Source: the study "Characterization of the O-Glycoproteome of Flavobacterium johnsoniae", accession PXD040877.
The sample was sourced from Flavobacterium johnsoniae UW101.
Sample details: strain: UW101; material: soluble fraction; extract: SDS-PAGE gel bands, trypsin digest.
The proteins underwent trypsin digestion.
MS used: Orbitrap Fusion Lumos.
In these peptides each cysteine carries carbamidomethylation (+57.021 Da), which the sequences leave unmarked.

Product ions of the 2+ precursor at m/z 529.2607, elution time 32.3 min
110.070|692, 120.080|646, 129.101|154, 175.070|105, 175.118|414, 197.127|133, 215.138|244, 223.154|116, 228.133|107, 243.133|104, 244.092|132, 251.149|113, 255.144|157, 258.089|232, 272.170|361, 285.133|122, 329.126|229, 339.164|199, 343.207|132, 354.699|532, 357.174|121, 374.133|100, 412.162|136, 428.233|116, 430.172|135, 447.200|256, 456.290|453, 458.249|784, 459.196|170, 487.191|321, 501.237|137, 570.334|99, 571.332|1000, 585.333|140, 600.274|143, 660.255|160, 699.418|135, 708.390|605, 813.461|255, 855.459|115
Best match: N[+0.9840]SFHIWPR [high, 95%]
Mods: deamidation on N1 | Elemental formula: C50H68N14O12 | Matched intensity: 63% | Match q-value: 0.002 | Species: Flavobacterium johnsoniae | Measured neutral mass: 1056.507 Da | Order not shown by the fragments: N1-S2
Annotated peaks:
* 571.332 = y4
* 458.249 = y3
* 110.070 = immonium H
* 120.080 = immonium F
* 708.390 = y5
* 354.699 = y5++
* 175.118 = y1
* 272.170 = y2
* 487.191 = b4
* 459.196 = a4
* 255.144 = y2-NH3
* 600.274 = b5
* 285.133 = int(FH)
* 223.154 = int(HI-CO)
* 428.233 = y6++
* 855.459 = y6
* 251.149 = int(HI)
* 175.070 = a2